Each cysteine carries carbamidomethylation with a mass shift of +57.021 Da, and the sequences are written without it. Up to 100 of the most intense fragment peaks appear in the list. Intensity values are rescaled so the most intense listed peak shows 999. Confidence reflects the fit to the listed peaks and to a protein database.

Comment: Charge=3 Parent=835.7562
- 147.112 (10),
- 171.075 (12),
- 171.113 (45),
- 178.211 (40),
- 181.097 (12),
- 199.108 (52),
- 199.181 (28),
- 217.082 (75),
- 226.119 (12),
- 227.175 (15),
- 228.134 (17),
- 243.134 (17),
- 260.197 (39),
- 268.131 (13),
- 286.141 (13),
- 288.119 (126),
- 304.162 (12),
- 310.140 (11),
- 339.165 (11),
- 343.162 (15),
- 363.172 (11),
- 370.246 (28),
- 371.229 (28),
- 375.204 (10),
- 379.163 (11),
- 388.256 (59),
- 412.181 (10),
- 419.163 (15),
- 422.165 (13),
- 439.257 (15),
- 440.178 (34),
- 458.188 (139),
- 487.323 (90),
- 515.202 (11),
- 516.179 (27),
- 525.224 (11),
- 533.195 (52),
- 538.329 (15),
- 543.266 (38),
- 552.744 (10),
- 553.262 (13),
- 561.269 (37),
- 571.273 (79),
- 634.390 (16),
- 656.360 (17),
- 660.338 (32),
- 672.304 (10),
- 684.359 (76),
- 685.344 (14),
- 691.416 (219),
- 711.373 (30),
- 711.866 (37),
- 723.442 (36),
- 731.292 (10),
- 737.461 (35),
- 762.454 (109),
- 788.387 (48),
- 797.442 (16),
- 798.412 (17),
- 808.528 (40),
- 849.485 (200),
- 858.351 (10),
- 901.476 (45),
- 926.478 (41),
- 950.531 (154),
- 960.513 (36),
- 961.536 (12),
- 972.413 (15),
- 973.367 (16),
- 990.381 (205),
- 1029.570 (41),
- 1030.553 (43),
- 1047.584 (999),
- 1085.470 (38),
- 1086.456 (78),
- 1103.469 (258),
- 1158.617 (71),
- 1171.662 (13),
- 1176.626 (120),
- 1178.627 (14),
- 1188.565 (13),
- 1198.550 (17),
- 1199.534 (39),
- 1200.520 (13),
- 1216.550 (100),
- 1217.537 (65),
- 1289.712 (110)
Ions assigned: 147.112 (y1 +K); 260.197 (y2 +L); 388.256 (y3 +Q); 487.323 (y4 +V); 634.390 (y5 +F); 691.416 (y6 +G); 762.454 (y7 +A); 849.485 (y8 +S); 950.531 (y9 +T); 1047.584 (y10 +P); 1176.626 (y11 +E); 1289.712 (y12 +I); 217.082 (b2 +TD); 288.119 (b3 +A); 419.163 (b4 +M); 990.381 (b10); 1103.469 (b11 +I); 1216.550 (b12 +L); 370.246 (y3-H2O); 371.229 (y3-NH3); 1029.570 (y10-H2O); 1030.553 (y10-NH3); 1158.617 (y11-H2O); 516.179 (b5-NH3); 973.367 (b10-NH3); 1198.550 (b12-H2O); 1199.534 (b12-NH3); 1188.565 (a12); 171.113 (PT-CO internal); 181.097 (PT-H2O internal); 199.108 (PT internal); 199.181 (IL-CO internal); 227.175 (IL internal); 228.134 (VQ internal); 243.134 (IE internal); 268.131 (PTS-H2O internal); 286.141 (PTS internal); 343.162 (PTGS internal); 375.204 (FVQ internal); 458.188 (PTGSD internal); 561.269 (PTSAGF internal); 571.273 (PTGSDI internal)
Proposed peptide: TDAMNPTGSDILIEPTSAGFVQLK (almost certain, 99%)
Calculated mass: 2504.2469 Da | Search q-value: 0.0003 | Source protein: Uncharacterized protein LOC113495269 isoform X1 (LOC113495269, A0A7E5VN75) | Taxon: Trichoplusia ni | Residues the ladder does not order: T1-D2, N5-D10

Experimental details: Species in the dataset: Spodoptera frugiperda and Trichoplusia ni. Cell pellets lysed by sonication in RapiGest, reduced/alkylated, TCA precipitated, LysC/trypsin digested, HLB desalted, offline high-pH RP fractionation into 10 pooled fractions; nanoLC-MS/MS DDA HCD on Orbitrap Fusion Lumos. Experimental condition: strain: High Five; material: cells; extract: tryptic peptides, high pH reversed-phase prefractionated; method: MaxQuant Andromeda peak list, HCD FTMS. The digestion used trypsin. Where isotope peaks gave a fragment's charge, it was converted to its singly charged m/z.